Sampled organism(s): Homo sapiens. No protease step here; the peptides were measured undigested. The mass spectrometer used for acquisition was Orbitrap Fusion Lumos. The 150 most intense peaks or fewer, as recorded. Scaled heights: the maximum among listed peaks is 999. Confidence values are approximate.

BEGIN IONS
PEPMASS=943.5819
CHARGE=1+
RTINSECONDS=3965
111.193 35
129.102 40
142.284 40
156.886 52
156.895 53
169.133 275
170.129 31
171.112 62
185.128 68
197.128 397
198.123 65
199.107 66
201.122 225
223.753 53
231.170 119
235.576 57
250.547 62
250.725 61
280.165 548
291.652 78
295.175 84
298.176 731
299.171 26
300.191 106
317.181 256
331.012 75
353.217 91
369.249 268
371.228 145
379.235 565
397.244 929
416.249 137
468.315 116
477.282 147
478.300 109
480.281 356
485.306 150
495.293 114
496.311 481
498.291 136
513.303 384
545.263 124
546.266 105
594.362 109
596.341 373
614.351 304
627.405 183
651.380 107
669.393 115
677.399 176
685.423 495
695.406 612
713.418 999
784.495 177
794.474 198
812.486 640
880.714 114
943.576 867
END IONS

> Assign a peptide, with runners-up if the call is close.
  KSTPVTVVL, 0.99

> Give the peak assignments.
713.42 -> b7 | 397.24 -> PVTV internal | 943.58 -> prec | 298.18 -> TPV internal | 812.49 -> b8 | 695.41 -> b7-H2O | 280.17 -> TPV-H2O internal | 685.42 -> a7 | 496.31 -> PVTVV internal | 513.30 -> b5 | 596.34 -> b6-H2O | 614.35 -> b6 | 317.18 -> b3 | 794.47 -> b8-H2O | 627.41 -> y6 | 784.50 -> a8 | 485.31 -> a5 | 231.17 -> y2 | 495.29 -> b5-H2O | 300.19 -> VTV internal

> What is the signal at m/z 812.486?
That's b8 at m/z 812.486, in other words the first 8 residues (KSTPVTVV), charge 1+.

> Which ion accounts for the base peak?
m/z 713.418 corresponds to b7, i.e. the first 7 residues (KSTPVTV), charge 1+.